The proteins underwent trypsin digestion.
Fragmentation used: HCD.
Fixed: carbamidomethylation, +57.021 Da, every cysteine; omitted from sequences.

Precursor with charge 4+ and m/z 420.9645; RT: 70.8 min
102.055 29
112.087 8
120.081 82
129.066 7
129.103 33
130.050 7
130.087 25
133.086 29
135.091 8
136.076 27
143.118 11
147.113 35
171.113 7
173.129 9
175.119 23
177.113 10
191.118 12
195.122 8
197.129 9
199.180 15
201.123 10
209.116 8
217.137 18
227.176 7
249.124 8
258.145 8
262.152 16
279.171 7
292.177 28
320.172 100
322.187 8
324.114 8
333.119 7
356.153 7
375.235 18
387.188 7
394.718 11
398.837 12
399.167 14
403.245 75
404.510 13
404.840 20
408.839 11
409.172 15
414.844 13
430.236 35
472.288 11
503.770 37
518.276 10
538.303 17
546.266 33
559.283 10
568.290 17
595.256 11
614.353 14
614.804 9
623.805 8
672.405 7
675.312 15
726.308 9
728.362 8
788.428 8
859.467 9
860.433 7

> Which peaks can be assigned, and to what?
Imm-E 102.06, Imm-R-NH3 112.09, Imm-F 120.08, y1-H2O 129.10, y1-NH3 130.09, Imm-Y 136.08, y1 147.11, b3 2+ 209.12, y2-H2O 258.15, a2 292.18, b2 320.17, y3-NH3 387.19, y6 2+ 394.72, y7 2+ 430.24, y8 2+ 503.77, a4 518.28, b4 546.27, y9-H2O 2+ 559.28, y9 2+ 568.29, y10-H2O 2+ 623.81, b5 675.31, y6 788.43, y7 859.47

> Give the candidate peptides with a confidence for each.
RYPEEFALRDQEK
Match confidence: 0.99

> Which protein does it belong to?
6-phosphofructo-2-kinase/fructose-2,6-bisphosphatase 2 (PFKFB2, O60825), residues 343 to 355.

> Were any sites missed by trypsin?
2 in total, after R1 and R9.

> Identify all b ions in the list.
b2, b3, b4 and b5.